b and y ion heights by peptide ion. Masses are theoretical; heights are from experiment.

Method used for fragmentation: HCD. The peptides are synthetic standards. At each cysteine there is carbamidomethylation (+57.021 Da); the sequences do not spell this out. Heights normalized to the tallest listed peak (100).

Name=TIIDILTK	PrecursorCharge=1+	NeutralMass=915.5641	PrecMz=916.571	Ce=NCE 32
|mz|Intensity %|annotation|
|---|---|---|
|147.113|4|y1|
|215.139|41|b2|
|248.160|21|y2|
|328.223|14|b3|
|361.245|30|y3|
|443.250|100|b4|
|474.329|18|y4|
|556.334|31|b5|
|589.356|16|y5|
|669.418|6|b6|
|702.440|13|y6|

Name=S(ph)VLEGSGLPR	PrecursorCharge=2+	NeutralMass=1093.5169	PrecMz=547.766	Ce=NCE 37
|mz|Intensity %|annotation|
|---|---|---|
|175.119|8|y1|
|267.074|14|b2|
|272.172|20|y2|
|380.158|7|b3|
|385.256|3|y3|
|442.277|13|y4|
|529.309|14|y5|
|586.331|100|y6|
|715.373|99|y7|
|828.457|44|y8|
|927.526|3|y9|

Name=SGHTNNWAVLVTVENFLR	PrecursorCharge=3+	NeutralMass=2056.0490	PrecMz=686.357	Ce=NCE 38
|mz|Intensity %|annotation|
|---|---|---|
|175.119|59|y1|
|399.170|20|b7++|
|434.688|21|b8++|
|549.314|35|y4|
|611.253|22|b6|
|678.357|51|y5|
|777.425|41|y6|
|797.333|19|b7|
|868.370|62|b8|
|878.473|100|y7|
|967.438|48|b9|
|977.541|59|y8|
|1080.522|7|b10|
|1090.625|28|y9|

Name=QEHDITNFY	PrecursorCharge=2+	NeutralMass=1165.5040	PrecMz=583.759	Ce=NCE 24
|mz|Intensity %|annotation|
|---|---|---|
|182.081|64|y1|
|329.150|57|y2|
|362.667|1|b6++|
|395.167|3|b3|
|419.688|25|b7++|
|443.193|4|y3|
|493.222|35|b8++|
|510.194|6|b4|
|544.240|8|y4|
|623.278|21|b5|
|724.326|21|b6|
|838.369|100|b7|
|985.437|58|b8|

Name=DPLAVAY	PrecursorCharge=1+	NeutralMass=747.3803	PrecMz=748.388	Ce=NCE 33
|mz|Intensity %|annotation|
|---|---|---|
|182.081|4|y1|
|213.087|12|b2|
|253.118|8|y2|
|326.171|66|b3|
|352.187|2|y3|
|397.208|100|b4|
|423.224|4|y4|
|496.277|30|b5|
|567.314|9|b6|

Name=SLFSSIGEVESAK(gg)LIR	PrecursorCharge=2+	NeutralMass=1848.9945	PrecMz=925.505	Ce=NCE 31
|mz|Intensity %|annotation|
|---|---|---|
|175.119|10|y1|
|201.123|22|b2|
|288.203|5|y2|
|348.192|19|b3|
|401.287|8|y3|
|435.224|7|b4|
|522.256|4|b5|
|608.338|4|y10++|
|635.340|2|b6|
|643.425|8|y4|
|664.880|3|y11++|
|692.361|2|b7|
|708.396|3|y12++|
|714.462|7|y5|
|751.912|7|y13++|
|801.494|21|y6|
|821.404|2|b8|
|825.446|5|y14++|
|930.537|38|y7|
|1029.605|31|y8|
|1158.648|17|y9|
|1215.669|100|y10|
|1328.753|18|y11|
|1415.785|11|y12|
|1502.817|10|y13|
|1649.886|3|y14|

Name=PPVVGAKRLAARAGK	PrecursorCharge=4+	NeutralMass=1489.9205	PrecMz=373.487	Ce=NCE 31
|mz|Intensity %|annotation|
|---|---|---|
|147.113|7|y1|
|195.113|2|b2|
|204.134|1|y2|
|294.181|2|b3|
|347.893|1|y10+++|
|366.900|5|y11+++|
|399.923|14|y12+++|
|421.770|2|y8++|
|431.272|2|y4|
|432.946|5|y13+++|
|465.297|22|y14+++|
|502.310|1|y5|
|521.336|4|y10++|
|549.846|60|y11++|
|573.347|2|y6|
|599.381|100|y12++|
|648.915|44|y13++|
|686.431|2|y7|

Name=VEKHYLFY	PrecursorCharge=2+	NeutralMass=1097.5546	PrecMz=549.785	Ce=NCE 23
|mz|Intensity %|annotation|
|---|---|---|
|182.081|64|y1|
|329.150|58|y2|
|357.213|3|b3|
|385.713|30|b6++|
|442.234|3|y3|
|459.248|100|b7++|
|494.272|9|b4|
|605.297|3|y4|
|657.336|16|b5|
|770.420|65|b6|
|917.488|39|b7|

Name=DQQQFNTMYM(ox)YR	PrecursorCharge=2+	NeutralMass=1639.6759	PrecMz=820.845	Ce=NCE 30
|mz|Intensity %|annotation|
|---|---|---|
|175.119|25|y1|
|244.093|76|b2|
|338.182|26|y2|
|372.151|40|b3|
|485.218|32|y3|
|500.210|30|b4|
|647.278|17|b5|
|648.281|61|y4|
|779.321|34|y5|
|862.369|9|b7|
|880.369|48|y6|
|994.412|96|y7|
|1141.480|100|y8|
|1269.539|48|y9|
|1397.598|19|y10|

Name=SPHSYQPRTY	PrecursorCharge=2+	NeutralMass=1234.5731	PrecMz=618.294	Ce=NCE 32
|mz|Intensity %|annotation|
|---|---|---|
|182.081|2|y1|
|185.092|6|b2|
|283.129|3|y2|
|322.151|10|b3|
|409.183|2|b4|
|526.251|83|y8++|
|536.283|28|y4|
|572.246|2|b5|
|574.778|7|y9++|
|664.341|13|y5|
|700.305|2|b6|
|827.405|43|y6|
|914.437|100|y7|
|1051.496|29|y8|

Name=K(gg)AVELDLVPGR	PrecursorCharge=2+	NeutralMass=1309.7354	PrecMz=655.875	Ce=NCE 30
|mz|Intensity %|annotation|
|---|---|---|
|175.119|6|y1|
|232.140|4|y2|
|314.182|26|b2|
|329.193|100|y3|
|413.251|86|b3|
|428.262|19|y4|
|540.308|2|b9++|
|541.346|26|y5|
|542.293|10|b4|
|656.373|88|y6|
|769.457|32|y7|
|883.488|9|b7|
|898.499|57|y8|
|982.557|21|b8|
|997.568|73|y9|
|1068.605|22|y10|